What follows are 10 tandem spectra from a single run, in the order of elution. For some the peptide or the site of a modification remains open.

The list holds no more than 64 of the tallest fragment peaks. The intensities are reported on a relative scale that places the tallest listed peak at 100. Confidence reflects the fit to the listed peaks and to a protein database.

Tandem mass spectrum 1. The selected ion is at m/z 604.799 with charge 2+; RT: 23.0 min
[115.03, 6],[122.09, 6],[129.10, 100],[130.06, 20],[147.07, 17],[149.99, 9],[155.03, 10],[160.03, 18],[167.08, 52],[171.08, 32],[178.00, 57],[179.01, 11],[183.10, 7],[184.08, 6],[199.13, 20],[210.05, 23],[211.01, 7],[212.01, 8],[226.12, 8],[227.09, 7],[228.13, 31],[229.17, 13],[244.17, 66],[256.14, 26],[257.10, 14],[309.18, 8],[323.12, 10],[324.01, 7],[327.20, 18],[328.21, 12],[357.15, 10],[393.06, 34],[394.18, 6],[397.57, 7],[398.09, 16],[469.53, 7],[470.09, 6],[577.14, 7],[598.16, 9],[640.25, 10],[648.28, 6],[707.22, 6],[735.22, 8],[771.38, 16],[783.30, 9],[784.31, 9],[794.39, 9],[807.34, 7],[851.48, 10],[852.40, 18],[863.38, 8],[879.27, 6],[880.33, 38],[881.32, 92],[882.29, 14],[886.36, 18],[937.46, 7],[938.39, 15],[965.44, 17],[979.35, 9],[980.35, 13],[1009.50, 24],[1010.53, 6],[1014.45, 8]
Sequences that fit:
  H[Carbamidomethyl]KDDSPDLPK, probability 50%
  [Carbamidomethyl]-HKDDSPDLPK, probability 40%
Positional isomers that this scan does not fully resolve.
Observed mass: 1207.583 Da
Fragment annotation for the leading candidate: y1-H2O at 129.10, y1 at 147.07, a1 at 167.08, y2-H2O at 226.12, y2 at 244.17, b2 at 323.12, y3 at 357.15, b5 at 640.25, y7 at 771.38, b7 at 852.40, y8 at 886.36, a8 at 937.46, b8 at 965.44, y9 at 1014.45

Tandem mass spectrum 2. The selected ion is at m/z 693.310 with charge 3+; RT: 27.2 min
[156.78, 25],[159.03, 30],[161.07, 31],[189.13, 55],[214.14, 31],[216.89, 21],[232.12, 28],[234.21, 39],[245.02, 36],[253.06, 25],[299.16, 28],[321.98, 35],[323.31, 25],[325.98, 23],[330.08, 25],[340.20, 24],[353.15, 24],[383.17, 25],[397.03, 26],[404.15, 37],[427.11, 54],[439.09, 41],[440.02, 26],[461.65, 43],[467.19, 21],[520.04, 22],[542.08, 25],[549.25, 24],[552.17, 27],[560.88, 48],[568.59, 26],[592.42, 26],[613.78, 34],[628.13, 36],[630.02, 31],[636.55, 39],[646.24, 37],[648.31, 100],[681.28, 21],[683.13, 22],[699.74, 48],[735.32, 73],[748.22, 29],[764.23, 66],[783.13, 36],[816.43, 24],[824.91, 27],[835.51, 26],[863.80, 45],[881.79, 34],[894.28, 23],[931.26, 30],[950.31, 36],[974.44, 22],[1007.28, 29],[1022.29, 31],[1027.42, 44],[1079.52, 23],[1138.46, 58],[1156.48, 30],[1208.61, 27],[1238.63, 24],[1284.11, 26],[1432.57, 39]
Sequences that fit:
  TSQLTDHSEETNSDE[Carbamidomethyl]LSK, probability 35%
  TSQLTDHSEETNSD[Carbamidomethyl]ELSK, probability 30%
Positional isomers that this scan does not fully resolve.
Observed mass: 2076.908 Da
Fragment annotation for the leading candidate: a2 at 161.07, b2 at 189.13, y2 at 234.21, b3-H2O at 299.16, y3-NH3 at 330.08, b6 at 646.24, y5 at 648.31, y6 at 735.32, y14 2+ at 824.91, y15 2+ at 881.79, y8 at 950.31, y9 at 1079.52, y10 at 1208.61, y12 at 1432.57

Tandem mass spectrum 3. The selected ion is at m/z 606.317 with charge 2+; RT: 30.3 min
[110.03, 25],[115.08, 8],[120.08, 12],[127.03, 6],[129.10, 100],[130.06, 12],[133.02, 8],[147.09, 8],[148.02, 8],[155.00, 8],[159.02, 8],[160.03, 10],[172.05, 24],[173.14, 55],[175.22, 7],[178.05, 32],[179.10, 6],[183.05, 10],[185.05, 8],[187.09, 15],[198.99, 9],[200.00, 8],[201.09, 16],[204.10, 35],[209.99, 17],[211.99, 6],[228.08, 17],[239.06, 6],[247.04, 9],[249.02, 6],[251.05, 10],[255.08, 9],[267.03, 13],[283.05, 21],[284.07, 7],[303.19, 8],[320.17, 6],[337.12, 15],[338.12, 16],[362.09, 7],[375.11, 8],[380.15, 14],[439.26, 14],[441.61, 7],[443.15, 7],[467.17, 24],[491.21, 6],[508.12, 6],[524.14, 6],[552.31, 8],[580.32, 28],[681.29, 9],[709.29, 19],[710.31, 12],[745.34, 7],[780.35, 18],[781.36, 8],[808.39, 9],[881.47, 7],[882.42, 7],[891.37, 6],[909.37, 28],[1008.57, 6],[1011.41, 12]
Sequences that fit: unknown
Observed mass: 1210.619 Da

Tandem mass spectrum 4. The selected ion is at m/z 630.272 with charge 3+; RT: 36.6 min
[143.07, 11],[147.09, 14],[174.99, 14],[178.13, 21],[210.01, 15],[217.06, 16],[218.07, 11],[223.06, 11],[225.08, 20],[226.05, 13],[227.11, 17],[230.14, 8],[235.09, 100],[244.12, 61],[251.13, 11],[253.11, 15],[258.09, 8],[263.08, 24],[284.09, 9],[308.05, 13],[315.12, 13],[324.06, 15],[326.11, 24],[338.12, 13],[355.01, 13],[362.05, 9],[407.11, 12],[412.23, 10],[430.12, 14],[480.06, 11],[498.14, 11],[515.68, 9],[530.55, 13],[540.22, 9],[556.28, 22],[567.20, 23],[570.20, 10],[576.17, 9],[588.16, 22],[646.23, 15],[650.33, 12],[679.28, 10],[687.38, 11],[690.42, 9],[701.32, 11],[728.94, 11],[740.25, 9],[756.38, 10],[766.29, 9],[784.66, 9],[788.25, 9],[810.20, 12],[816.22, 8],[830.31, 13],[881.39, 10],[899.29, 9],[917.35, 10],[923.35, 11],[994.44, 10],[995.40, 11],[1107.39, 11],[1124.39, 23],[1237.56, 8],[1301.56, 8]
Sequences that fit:
  DFTSHIESEEM[Oxidation]HDAPK, probability 99%
Modifications: oxidation on M11
Observed mass: 1887.794 Da
Fragment annotation: y1 at 147.09, y2-NH3 at 227.11, a2 at 235.09, y2 at 244.12, b2 at 263.08, y5 2+ at 284.09, y3 at 315.12, y4 at 430.12, y5 at 567.20, b5-H2O at 570.20, b5 or b10 2+ at 588.16, b6 at 701.32, b13 2+ at 788.25, b7 at 830.31, b8-H2O at 899.29, b8 at 917.35, y11 at 1301.56

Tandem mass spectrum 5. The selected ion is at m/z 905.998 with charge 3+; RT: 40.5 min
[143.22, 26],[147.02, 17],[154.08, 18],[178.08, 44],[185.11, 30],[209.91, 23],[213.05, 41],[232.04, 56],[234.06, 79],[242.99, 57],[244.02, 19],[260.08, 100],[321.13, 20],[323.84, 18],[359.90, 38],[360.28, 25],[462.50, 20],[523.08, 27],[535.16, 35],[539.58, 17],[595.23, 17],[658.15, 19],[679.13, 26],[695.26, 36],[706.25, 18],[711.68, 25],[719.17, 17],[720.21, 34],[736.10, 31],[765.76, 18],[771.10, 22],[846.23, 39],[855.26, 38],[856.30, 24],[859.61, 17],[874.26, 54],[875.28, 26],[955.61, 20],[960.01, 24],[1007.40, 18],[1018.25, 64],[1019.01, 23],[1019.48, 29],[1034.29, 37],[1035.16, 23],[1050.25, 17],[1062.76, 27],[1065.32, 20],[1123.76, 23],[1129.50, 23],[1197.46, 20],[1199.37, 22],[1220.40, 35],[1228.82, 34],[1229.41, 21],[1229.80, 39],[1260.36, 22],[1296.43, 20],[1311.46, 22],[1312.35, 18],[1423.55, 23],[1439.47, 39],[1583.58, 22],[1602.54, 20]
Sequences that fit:
  VC[Carbamidomethyl]PDFC[Carbamidomethyl]C[Carbamidomethyl]GHC[Carbamidomethyl]YNQYC[Carbamidomethyl]C[Carbamidomethyl]SDVSK, probability 99%
Modifications: carbamidomethylation on C2, carbamidomethylation on C6, carbamidomethylation on C7, carbamidomethylation on C10, carbamidomethylation on C15 and carbamidomethylation on C16
Observed mass: 2714.972 Da
Fragment annotation: y1 at 147.02, a2 at 232.04, y2 at 234.06, b2 at 260.08, y5 at 535.16, y6 at 695.26, y7 at 855.26, y7 13C at 856.30, y8 at 1018.25, y19 2+ at 1228.82, y10 at 1260.36, y11 at 1423.55, y12 at 1583.58

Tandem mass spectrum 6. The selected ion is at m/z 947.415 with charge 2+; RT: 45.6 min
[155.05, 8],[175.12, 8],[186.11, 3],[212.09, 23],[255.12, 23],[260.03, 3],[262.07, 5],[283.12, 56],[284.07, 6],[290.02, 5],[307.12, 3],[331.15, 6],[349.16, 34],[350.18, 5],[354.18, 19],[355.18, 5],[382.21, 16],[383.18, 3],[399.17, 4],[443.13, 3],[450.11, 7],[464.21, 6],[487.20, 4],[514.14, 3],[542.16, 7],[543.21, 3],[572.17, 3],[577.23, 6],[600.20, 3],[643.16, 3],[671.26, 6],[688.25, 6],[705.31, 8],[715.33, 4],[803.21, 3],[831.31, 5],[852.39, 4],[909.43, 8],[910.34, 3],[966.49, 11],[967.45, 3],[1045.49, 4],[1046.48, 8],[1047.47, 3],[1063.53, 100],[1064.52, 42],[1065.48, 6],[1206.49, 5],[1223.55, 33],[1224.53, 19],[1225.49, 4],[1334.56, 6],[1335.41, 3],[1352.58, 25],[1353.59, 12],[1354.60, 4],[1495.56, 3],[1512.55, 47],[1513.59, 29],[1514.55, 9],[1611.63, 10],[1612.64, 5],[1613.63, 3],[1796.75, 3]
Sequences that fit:
  PGGAVC[Carbamidomethyl]EC[Carbamidomethyl]PGGFQLDSSR, probability 99%
Modifications: carbamidomethylation on C6 and carbamidomethylation on C8
Observed mass: 1892.815 Da
Fragment annotation: b2 at 155.05, y1 at 175.12, b3 at 212.09, a4 at 255.12, y2 at 262.07, b4 at 283.12, y3-H2O at 331.15, y3 at 349.16, y3 13C at 350.18, a5 at 354.18, b5 at 382.21, b5 13C at 383.18, y4 at 464.21, a6 at 514.14, b6 at 542.16, y5 at 577.23, b7 at 671.26, y6-NH3 at 688.25, y6 at 705.31, a8 at 803.21, b8 at 831.31, y7 at 852.39, y8 at 909.43, y9 at 966.49, y10-H2O at 1045.49, y10-NH3 at 1046.48, y10-NH3 13C at 1047.47, y10 at 1063.53, y10 13C at 1064.52, y11-NH3 at 1206.49, y11 at 1223.55, y11 13C at 1224.53, y12-H2O at 1334.56, y12-H2O 13C at 1335.41, y12 at 1352.58, y12 13C at 1353.59, y13-NH3 at 1495.56, y13 at 1512.55, y13 13C at 1513.59, y14 at 1611.63, y14 13C at 1612.64, y17 at 1796.75

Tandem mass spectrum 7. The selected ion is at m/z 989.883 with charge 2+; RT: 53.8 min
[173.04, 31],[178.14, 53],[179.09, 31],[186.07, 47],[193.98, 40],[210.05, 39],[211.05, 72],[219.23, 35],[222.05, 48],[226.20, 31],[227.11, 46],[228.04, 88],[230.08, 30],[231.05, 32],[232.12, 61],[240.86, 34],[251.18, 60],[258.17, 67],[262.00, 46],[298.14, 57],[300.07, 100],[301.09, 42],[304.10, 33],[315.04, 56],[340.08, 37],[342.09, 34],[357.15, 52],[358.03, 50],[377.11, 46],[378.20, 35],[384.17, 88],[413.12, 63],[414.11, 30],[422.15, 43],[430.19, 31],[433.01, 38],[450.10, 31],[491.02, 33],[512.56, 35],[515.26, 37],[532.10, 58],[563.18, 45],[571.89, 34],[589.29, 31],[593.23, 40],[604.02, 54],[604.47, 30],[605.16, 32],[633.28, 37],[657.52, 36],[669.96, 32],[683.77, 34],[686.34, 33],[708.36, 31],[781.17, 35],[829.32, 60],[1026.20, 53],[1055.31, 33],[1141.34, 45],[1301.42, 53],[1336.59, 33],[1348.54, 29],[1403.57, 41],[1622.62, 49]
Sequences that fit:
  VQEGYTC[Carbamidomethyl]DC[Carbamidomethyl]FDGYHLD, probability 99%
Modifications: carbamidomethylation on C7 and carbamidomethylation on C9
Observed mass: 1977.751 Da
Fragment annotation: b2-H2O at 210.05, b2-NH3 at 211.05, b2 at 228.04, b3-NH3 at 340.08, b3 at 357.15, y3 at 384.17, b4 at 414.11, y8 at 1026.20, y9 at 1141.34, y10 at 1301.42, y13 at 1622.62

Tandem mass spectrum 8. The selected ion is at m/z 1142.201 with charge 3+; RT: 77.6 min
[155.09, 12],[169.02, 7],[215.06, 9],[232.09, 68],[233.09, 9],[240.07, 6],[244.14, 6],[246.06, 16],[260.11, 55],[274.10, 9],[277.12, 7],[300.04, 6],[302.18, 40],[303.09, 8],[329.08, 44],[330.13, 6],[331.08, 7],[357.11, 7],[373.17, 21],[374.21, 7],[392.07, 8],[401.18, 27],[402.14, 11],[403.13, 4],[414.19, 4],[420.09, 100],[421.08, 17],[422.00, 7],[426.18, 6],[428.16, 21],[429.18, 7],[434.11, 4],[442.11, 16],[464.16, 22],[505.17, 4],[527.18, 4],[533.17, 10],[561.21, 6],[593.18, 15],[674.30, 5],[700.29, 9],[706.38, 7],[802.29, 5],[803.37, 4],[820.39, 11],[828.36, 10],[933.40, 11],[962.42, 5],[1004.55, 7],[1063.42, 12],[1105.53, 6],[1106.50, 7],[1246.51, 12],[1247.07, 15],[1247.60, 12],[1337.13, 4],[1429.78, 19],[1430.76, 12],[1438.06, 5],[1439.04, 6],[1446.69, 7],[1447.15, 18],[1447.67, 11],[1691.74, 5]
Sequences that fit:
  C[Carbamidomethyl]VC[Carbamidomethyl]LPGFVPSDKPNYC[Carbamidomethyl]TPLNTALNLEKDSD, probability 90%
Modifications: carbamidomethylation on C1, carbamidomethylation on C3 and carbamidomethylation on C16
Observed mass: 3423.581 Da
Fragment annotation: a2 at 232.09, b2 at 260.11, a3 at 392.07, b3 at 420.09, b3 13C at 421.08, y4 at 464.16, a4 at 505.17, b4 at 533.17, y5 at 593.18, y6 at 706.38, y7-H2O at 802.29, y7 at 820.39, y8 or b8 at 933.40, y9 at 1004.55, y10 at 1105.53, y22 2+ or b22 2+ at 1246.51, y13 at 1429.78, y13 13C at 1430.76, y26 2+ at 1447.15

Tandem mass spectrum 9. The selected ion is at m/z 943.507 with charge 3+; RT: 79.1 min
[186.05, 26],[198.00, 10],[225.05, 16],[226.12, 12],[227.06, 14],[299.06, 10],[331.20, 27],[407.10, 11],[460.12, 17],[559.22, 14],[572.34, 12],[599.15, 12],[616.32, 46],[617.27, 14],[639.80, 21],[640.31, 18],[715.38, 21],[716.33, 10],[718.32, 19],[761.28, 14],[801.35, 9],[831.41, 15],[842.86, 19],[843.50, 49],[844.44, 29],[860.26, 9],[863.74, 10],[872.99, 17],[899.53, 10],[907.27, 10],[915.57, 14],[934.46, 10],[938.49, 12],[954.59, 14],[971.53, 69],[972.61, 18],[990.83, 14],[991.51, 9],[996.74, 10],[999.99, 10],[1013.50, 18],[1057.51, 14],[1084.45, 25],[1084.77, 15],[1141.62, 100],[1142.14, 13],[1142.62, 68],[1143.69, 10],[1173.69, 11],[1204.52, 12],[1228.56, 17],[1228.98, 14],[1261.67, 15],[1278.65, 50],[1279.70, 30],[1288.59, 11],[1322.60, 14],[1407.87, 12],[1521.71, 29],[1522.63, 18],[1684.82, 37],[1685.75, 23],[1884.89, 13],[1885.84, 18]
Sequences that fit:
  [Carbamidomethyl]-KGIQSFLLSIYNEHGIQQVGVEVGR, probability 65%
  K[Carbamidomethyl]GIQSFLLSIYNEHGIQQVGVEVGR, probability 10%
Positional isomers that this scan does not fully resolve.
Observed mass: 2827.499 Da
Fragment annotation for the leading candidate: b1 at 186.05, b2-H2O at 225.05, y3 at 331.20, y4 at 460.12, y5 at 559.22, y6 at 616.32, y6 13C at 617.27, y12 2+ at 639.80, y7 at 715.38, y7 13C at 716.33, b6 at 718.32, y14 2+ at 761.28, b7 at 831.41, y15 2+ at 842.86, y8 at 843.50, b15 2+ at 872.99, y16 2+ at 899.53, y17-NH3 2+ or y17-H2O 2+ at 934.46, y9 at 971.53, y9 13C at 972.61, y18 2+ at 999.99, b9-H2O at 1013.50, b18 2+ at 1057.51, y10 at 1084.45, y11 at 1141.62, y12-NH3 at 1261.67, y12 at 1278.65, y12 13C at 1279.70, y24 2+ at 1322.60, y14 at 1521.71, y14 13C at 1522.63, y15 at 1684.82, y15 13C at 1685.75, y17 at 1884.89, y17 13C at 1885.84

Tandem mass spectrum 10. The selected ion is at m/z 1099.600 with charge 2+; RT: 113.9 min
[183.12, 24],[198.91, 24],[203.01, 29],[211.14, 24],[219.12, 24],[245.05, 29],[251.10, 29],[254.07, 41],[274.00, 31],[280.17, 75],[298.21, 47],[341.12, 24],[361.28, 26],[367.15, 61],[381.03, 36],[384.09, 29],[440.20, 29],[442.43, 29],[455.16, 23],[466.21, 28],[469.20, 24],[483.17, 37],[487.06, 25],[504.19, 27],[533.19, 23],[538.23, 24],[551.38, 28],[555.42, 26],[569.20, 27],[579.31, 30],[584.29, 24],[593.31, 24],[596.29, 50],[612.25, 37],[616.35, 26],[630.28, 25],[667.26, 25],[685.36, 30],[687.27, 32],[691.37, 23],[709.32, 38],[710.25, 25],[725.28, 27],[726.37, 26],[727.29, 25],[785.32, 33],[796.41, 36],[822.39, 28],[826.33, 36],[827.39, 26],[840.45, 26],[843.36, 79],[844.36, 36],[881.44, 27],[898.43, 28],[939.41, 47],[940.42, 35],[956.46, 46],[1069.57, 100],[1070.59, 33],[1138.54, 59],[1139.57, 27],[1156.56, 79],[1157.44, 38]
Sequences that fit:
  SGESPTANVLLSPLSVATALSAL, probability 90%
Modifications: none
Observed mass: 2197.185 Da
Fragment annotation: y2 at 203.01, b3 at 274.00, b5-H2O at 440.20, b7-H2O at 612.25, b7 at 630.28, b9-NH3 at 826.33, b9 at 843.36, b9 13C at 844.36, b10-NH3 at 939.41, b10-NH3 13C at 940.42, b10 at 956.46, b11 at 1069.57, b11 13C at 1070.59, b12-H2O at 1138.54, b12 at 1156.56, b12 13C at 1157.44

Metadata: Protein digestion was performed with trypsin. Ions fragmented via HCD. Fragment tolerance: 0.5 m/z.